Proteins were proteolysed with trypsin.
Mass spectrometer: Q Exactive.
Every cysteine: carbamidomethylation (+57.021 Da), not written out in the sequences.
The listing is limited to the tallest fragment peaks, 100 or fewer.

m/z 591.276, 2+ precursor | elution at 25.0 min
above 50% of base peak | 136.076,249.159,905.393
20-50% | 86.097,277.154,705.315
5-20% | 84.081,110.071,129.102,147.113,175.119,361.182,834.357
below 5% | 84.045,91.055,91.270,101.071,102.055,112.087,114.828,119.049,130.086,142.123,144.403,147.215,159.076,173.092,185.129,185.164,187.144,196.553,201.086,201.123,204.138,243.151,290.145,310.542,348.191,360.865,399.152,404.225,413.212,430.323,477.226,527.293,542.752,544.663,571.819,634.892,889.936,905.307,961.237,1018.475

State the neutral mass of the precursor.
Taking the proton mass 1.00728 off the m/z and then multiplying by 2 gives 1180.537 Da.

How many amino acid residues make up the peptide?
10 residues long.

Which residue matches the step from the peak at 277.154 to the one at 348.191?
The two peaks differ by 71.037; this matches alanine (A), residue mass 71.037.

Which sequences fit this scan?
YLAEDTQADR, probability 99%

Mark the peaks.
175.119 is y1, 290.145 is y2, 361.182 is y3, 705.315 is y6, 834.357 is y7, 905.393 is y8, 1018.475 is y9, 277.154 is b2, 348.191 is b3, 249.159 is a2, 173.092 is internal AE-CO, 185.129 is internal LA, 201.086 is internal AE, 84.045 is immonium E-H2O, 86.097 is immonium L/I, 101.071 is immonium Q, 102.055 is immonium E, 112.087 is immonium R-NH3, 136.076 is immonium Y

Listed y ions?
y1, y2, y3, y6, y7, y8 and y9.

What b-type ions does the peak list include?
b2 and b3.

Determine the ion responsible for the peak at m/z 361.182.
Peak m/z 361.182 -> y3: the last 3 residues (ADR), charge 1+.